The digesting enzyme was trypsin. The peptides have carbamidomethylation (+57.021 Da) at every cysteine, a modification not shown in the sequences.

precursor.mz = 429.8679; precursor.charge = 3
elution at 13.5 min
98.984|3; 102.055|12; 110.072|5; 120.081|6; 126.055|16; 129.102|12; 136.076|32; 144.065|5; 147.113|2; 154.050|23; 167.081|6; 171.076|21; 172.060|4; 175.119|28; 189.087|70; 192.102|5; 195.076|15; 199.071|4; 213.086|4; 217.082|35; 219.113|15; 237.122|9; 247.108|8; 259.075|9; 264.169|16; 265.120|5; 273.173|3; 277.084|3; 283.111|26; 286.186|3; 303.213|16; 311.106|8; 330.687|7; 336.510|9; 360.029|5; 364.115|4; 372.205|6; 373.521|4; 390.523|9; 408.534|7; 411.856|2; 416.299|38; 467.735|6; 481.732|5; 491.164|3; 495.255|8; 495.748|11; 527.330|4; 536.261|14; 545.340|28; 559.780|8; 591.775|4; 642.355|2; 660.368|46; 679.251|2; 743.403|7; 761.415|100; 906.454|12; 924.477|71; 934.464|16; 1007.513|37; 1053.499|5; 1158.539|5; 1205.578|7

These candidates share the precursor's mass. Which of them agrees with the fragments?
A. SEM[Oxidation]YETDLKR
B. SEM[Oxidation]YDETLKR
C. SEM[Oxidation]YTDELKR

C
b and y ions matched in the spectrum: 8 for A, 8 for B and 12 for C.

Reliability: secure, 99%
Fragment annotation:
y1: 175.119
y2: 303.213
y3: 416.299
y4: 545.340
y4(2+): 273.173
y5: 660.368
y5(2+): 330.687
y6: 761.415
y7: 924.477
y8(2+): 536.261
b2: 217.082
b3: 364.115
y2-17: 286.186
y4-18: 527.330
y4-18(2+): 264.169
y5-18: 642.355
y6-18: 743.403
y6-18(2+): 372.205
y8-64: 1007.513
y8-18: 1053.499
y9-18(2+): 591.775
b2-18: 199.071
a2: 189.087
prec-64(3+): 408.534
internal YT-28: 237.122
internal YT-18: 247.108
internal EM[Oxidation]-18: 259.075
internal YT: 265.120
internal EM[Oxidation]: 277.084
internal M[Oxidation]Y-28: 283.111
internal M[Oxidation]Y: 311.106
imm E: 102.055
imm Y: 136.076